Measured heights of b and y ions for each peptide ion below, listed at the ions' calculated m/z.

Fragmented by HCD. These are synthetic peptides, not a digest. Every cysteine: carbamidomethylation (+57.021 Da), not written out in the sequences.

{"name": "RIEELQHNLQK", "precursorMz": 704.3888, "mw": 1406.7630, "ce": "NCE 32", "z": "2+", "peak_mz": [147.11, 275.17, 388.26, 399.24, 453.74, 502.30, 510.76, 528.28, 567.31, 631.34, 639.36, 641.36, 769.42, 906.48, 1020.52, 1133.61, 1251.67], "h": [9, 13, 14, 6, 25, 9, 100, 9, 52, 43, 8, 8, 38, 22, 20, 17, 3], "label": ["y1", "y2", "y3", "b3", "b7++", "y4", "b8++", "b4", "b9++", "b10++", "y5", "b5", "b6", "b7", "b8", "b9", "y10"]}

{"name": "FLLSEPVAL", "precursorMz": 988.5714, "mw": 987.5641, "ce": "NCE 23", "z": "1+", "peak_mz": [261.16, 374.24, 399.26, 461.28, 528.30, 590.32, 615.33, 687.37, 728.42, 786.44, 857.48], "h": [3, 5, 100, 2, 9, 21, 7, 3, 6, 12, 20], "label": ["b2", "b3", "y4", "b4", "y5", "b5", "y6", "b6", "y7", "b7", "b8"]}

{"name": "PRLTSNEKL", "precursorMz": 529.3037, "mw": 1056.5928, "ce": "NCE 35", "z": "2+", "peak_mz": [132.10, 254.16, 260.20, 367.25, 463.76, 468.29, 503.28, 555.32, 669.37, 798.41, 926.51], "h": [11, 6, 24, 12, 6, 13, 2, 12, 49, 100, 11], "label": ["y1", "b2", "y2", "b3", "b8++", "b4", "y4", "b5", "b6", "b7", "b8"]}

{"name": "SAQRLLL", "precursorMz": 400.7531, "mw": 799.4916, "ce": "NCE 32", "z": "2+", "peak_mz": [132.10, 159.08, 222.12, 245.19, 278.66, 287.14, 335.21, 443.24, 514.37, 556.32, 642.43, 669.40, 713.47], "h": [29, 26, 13, 9, 3, 2, 1, 62, 19, 53, 100, 26, 18], "label": ["y1", "b2", "b4++", "y2", "b5++", "b3", "b6++", "b4", "y4", "b5", "y5", "b6", "y6"]}

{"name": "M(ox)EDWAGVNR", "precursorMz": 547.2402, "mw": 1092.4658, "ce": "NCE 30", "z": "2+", "peak_mz": [175.12, 277.09, 289.16, 388.23, 392.11, 445.25, 516.29, 578.19, 649.23, 702.37, 706.25, 817.40, 946.44], "h": [12, 41, 22, 7, 49, 93, 100, 7, 7, 79, 1, 100, 22], "label": ["y1", "b2", "y2", "y3", "b3", "y4", "y5", "b4", "b5", "y6", "b6", "y7", "y8"]}

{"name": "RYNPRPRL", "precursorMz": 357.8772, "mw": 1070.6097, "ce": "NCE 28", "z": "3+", "peak_mz": [319.71, 344.19, 385.26, 434.21, 458.26], "h": [19, 25, 100, 75, 44], "label": ["y5++", "b5++", "y3", "b3", "y7++"]}

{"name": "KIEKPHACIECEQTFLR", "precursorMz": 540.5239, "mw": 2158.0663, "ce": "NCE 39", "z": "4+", "peak_mz": [175.12, 218.14, 242.19, 288.20, 367.22, 371.23, 402.74, 435.27, 482.76, 499.32, 536.32, 539.30, 603.82, 664.38, 683.83, 733.44, 748.36, 793.42, 804.47, 936.44, 953.45, 964.50, 1077.59, 1206.63], "h": [70, 4, 7, 38, 2, 9, 8, 61, 51, 10, 100, 29, 37, 37, 9, 6, 3, 10, 5, 4, 4, 4, 3, 2], "label": ["y1", "y3++", "b2", "y2", "b6++", "b3", "b7++", "y3", "b8++", "b4", "y4", "b9++", "b10++", "y5", "b11++", "b6", "b12++", "y6", "b7", "b15++", "y7", "b8", "b9", "b10"]}

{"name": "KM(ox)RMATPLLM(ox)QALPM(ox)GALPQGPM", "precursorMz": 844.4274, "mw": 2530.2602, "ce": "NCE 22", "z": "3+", "peak_mz": [247.11, 304.13, 368.19, 473.25, 529.24, 529.80, 603.31, 642.33, 667.34, 702.86, 735.36, 759.40, 881.45, 945.48, 1002.02, 1014.47, 1050.55, 1114.57, 1143.09, 1517.80], "h": [37, 24, 5, 3, 58, 5, 8, 3, 5, 13, 5, 55, 5, 11, 100, 24, 3, 37, 34, 3], "label": ["y2", "y3", "b6++", "b8++", "y5", "b9++", "b10++", "y6", "b11++", "b12++", "b6", "b13++", "b15++", "b17++", "b18++", "y10", "b19++", "b20++", "b21++", "b13"]}

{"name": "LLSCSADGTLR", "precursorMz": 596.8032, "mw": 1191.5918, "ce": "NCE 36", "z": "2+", "peak_mz": [175.12, 227.18, 288.20, 314.21, 389.25, 440.20, 446.27, 561.30, 632.34, 719.37, 879.40, 966.43, 1079.52], "h": [14, 25, 3, 4, 1, 5, 57, 14, 20, 51, 23, 100, 9], "label": ["y1", "b2", "y2", "b3", "y3", "y8++", "y4", "y5", "y6", "y7", "y8", "y9", "y10"]}

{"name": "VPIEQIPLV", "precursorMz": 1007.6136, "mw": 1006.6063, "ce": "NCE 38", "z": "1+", "peak_mz": [197.13, 231.17, 310.21, 328.22, 439.26, 441.31, 567.31, 680.40], "h": [84, 10, 39, 27, 100, 4, 88, 6], "label": ["b2", "y2", "b3", "y3", "b4", "y4", "b5", "b6"]}